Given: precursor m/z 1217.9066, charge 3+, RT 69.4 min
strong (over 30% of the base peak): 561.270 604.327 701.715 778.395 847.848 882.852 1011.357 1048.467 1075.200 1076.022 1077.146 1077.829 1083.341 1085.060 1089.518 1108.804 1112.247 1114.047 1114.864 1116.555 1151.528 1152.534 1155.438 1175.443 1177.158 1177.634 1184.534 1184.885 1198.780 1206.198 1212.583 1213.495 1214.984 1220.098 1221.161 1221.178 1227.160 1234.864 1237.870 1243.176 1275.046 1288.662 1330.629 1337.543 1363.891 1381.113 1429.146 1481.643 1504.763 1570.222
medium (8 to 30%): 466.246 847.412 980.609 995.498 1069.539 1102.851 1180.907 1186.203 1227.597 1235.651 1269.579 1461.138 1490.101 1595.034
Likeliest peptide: [Carbamidomethyl]-GLIDHQTYLELSEQEC[Carbamidomethyl]EWEEITISSSDGVVK
Estimated confidence: 0.30
Lower-ranked matches: something unlisted, 0.70
Observed mass: 3650.698 Da
Peak annotations:
604.327  y6
778.395  y8
1048.467  y18++
1227.597  b10
1381.113  b22++
1429.146  b23-NH3++

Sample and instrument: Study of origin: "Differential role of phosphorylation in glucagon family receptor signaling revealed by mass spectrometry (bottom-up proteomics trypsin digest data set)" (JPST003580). Biological source: Homo sapiens. Sample conditions: strain: FreeStyle 293-F; material: cells; treatment: biotinylated GCGR agonist; dose: 1 µM; time: 10 min. The digesting enzyme was trypsin.